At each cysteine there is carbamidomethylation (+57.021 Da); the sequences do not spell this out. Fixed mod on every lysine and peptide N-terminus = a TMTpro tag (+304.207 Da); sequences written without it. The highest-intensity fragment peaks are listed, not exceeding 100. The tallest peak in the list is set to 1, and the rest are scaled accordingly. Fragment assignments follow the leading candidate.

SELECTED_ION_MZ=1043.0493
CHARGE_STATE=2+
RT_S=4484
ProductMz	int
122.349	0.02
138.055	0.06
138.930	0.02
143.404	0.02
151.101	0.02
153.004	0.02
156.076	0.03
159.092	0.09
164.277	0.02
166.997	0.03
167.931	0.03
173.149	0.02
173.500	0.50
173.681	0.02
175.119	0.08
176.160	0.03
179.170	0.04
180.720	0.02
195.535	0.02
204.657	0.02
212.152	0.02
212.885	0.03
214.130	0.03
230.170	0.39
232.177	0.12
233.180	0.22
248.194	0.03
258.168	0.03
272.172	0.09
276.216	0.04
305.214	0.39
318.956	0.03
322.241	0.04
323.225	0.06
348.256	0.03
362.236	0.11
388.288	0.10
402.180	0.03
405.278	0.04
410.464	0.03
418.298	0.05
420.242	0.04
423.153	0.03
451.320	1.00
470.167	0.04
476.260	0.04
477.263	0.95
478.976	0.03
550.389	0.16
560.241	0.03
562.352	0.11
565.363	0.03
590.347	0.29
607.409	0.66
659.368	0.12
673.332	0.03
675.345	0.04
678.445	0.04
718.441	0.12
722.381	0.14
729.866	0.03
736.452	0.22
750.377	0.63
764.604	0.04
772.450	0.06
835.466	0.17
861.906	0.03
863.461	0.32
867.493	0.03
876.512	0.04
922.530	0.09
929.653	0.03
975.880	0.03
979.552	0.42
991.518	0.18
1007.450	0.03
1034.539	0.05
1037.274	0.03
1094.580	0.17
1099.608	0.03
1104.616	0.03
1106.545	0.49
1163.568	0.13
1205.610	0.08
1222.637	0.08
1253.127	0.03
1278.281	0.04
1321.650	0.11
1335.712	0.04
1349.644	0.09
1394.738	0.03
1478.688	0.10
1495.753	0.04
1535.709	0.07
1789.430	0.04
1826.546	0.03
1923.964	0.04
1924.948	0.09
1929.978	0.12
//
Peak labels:
451.32 → y1 +K
550.39 → y2 +V
607.41 → y3 +G
736.45 → y4 +E
922.53 → y5 +W
979.55 → y6 +G
1094.58 → y7 +D
1222.64 → y8 +Q
1335.71 → y9 +I
1495.75 → y10 +C
362.24 → b1 +G
477.26 → b2 +D
590.35 → b3 +I
750.38 → b4 +C
863.46 → b5 +I
991.52 → b6 +Q
1106.55 → b7 +D
1163.57 → b8 +G
1349.64 → b9 +W
1478.69 → b10 +E
1535.71 → b11 +G
718.44 → y4-H2O
1205.61 → y8-NH3
562.35 → a3
722.38 → a4
835.47 → a5
1321.65 → a9
1034.54 → precursor-NH3++
402.18 → internal CIQ
159.09 → Imm-W
305.21 → intact tag
Proposed peptide: GDICIQDGWEGVK, confident
Precursor error: -0.8 ppm
Matched intensity: 67%
Cleavages seen: 12 of 12
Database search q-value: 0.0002
Source protein: small monomeric GTPase (Rab39a, D3ZZP2)
Protein positions: 182-194
Measured neutral mass: 2084.084 Da
Stretches of unproven order: none

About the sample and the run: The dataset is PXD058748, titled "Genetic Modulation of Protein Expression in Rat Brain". The material is from Rattus norvegicus. The sample: material: whole brain. Digest: trypsin. The instrument was Orbitrap Fusion, and the fragmentation method was HCD.